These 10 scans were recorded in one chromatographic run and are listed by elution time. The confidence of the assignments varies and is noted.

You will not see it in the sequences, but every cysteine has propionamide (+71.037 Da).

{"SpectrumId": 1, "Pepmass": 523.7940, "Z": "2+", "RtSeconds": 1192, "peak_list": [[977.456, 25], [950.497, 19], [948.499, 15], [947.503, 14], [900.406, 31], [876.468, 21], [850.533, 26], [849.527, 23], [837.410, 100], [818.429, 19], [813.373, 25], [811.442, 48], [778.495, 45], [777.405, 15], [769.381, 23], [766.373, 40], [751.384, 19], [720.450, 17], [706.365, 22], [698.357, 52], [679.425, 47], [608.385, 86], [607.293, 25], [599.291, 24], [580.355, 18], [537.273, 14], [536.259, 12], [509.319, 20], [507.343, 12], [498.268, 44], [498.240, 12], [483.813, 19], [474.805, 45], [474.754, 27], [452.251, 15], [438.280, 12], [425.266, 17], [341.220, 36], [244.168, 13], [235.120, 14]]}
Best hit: unknown

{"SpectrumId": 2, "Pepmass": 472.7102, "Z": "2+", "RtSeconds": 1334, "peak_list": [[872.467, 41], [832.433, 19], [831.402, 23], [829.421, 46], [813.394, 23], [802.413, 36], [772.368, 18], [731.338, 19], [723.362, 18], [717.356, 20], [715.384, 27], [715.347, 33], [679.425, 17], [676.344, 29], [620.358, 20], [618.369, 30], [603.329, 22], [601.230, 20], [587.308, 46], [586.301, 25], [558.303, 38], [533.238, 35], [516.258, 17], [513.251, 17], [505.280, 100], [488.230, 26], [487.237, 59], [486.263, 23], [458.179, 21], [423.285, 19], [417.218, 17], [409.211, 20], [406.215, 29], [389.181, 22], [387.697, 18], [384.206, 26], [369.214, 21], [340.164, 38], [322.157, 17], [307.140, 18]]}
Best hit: none found

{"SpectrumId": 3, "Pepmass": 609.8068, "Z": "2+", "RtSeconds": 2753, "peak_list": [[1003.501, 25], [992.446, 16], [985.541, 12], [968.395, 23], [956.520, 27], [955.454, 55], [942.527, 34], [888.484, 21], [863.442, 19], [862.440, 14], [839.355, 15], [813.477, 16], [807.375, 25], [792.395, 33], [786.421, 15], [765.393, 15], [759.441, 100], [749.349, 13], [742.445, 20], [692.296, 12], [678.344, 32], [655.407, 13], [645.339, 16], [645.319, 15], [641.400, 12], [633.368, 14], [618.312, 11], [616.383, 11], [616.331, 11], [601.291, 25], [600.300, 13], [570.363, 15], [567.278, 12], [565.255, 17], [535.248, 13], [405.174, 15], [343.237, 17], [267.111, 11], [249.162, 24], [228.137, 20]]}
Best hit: LLENMQSDLR 0.45
Explained peaks: y5-H2O (600.30) | b5 (601.29) | y5 (618.31) | y6 (749.35) | y8 (992.45)

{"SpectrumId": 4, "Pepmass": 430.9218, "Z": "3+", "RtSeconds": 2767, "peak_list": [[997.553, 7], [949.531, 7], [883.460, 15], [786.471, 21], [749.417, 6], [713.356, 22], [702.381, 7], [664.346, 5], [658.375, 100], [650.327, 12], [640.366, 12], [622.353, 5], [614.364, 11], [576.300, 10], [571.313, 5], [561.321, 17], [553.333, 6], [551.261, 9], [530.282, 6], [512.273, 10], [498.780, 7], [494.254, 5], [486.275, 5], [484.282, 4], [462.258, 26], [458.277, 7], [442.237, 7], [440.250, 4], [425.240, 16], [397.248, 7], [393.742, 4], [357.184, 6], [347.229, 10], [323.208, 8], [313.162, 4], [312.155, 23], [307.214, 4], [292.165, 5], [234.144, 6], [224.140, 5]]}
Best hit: no peptide assigned

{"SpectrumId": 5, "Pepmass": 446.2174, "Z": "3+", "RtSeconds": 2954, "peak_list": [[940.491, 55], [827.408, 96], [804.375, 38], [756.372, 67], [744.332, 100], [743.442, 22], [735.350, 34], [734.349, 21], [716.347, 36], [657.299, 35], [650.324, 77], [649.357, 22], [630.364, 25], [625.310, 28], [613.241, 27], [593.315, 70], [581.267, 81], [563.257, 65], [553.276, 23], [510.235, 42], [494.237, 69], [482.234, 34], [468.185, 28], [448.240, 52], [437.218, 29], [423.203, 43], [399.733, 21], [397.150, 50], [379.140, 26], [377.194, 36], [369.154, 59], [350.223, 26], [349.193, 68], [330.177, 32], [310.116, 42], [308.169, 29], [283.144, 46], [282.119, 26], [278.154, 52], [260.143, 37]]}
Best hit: unidentified

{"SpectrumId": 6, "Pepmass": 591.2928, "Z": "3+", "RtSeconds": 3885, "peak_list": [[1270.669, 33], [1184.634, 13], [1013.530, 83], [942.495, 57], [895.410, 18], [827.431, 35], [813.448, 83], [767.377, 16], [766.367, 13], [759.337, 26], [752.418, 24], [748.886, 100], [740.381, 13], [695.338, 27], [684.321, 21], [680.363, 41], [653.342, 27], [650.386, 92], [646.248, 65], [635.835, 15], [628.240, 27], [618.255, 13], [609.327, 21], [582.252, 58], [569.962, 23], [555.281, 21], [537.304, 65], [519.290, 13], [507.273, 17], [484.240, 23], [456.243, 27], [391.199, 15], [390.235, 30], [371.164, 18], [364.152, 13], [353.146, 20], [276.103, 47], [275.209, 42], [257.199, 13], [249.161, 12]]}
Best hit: no reliable match

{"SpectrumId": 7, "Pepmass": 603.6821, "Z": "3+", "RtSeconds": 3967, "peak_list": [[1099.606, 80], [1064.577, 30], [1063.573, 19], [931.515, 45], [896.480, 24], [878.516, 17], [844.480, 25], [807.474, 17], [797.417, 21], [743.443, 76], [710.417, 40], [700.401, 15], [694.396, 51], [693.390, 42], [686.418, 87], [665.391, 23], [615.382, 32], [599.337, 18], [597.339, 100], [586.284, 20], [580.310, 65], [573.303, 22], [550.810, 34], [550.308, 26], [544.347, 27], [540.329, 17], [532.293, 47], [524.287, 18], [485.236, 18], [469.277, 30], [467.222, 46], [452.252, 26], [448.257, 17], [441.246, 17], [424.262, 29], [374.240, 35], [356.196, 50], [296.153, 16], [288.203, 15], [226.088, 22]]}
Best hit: not identified

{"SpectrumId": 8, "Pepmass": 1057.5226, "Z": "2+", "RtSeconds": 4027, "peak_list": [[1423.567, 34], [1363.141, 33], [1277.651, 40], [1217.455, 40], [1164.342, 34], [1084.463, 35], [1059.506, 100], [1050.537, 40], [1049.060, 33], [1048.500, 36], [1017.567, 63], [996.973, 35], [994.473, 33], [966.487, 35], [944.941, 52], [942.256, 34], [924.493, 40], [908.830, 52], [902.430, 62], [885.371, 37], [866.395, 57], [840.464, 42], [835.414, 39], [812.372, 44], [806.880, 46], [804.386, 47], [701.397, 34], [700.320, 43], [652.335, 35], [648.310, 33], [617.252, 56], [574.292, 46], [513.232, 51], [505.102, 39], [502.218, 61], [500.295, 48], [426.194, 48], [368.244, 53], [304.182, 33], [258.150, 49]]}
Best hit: unknown

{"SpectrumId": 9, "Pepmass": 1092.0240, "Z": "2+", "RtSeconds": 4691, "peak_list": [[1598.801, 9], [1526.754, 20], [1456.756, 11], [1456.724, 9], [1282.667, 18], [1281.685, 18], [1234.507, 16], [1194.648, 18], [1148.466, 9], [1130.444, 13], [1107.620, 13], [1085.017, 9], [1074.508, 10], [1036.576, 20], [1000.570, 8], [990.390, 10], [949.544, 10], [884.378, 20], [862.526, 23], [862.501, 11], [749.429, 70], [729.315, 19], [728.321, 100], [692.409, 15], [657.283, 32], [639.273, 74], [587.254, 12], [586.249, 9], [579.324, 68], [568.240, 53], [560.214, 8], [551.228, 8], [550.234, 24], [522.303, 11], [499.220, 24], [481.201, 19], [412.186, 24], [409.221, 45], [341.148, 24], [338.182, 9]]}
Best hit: unidentified

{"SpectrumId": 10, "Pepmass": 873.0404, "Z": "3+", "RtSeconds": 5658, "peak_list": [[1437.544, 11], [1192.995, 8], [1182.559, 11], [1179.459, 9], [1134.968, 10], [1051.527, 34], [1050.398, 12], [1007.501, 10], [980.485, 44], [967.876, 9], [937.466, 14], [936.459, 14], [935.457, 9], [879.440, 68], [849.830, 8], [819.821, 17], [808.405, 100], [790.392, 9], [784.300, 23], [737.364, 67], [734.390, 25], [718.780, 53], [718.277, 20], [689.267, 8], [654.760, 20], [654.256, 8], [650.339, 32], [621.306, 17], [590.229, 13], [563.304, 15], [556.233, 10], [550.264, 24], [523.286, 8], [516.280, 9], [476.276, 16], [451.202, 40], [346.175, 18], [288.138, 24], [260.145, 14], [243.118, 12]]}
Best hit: unassigned

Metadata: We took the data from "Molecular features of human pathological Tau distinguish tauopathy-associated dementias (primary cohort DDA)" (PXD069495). The biological material was derived from Homo sapiens. Sample conditions: material: cerebral cortex; clinical group: chronic traumatic encephalopathy; extract: sarkosyl-insoluble fraction. Digestion: trypsin. These spectra were measured on timsTOF Pro.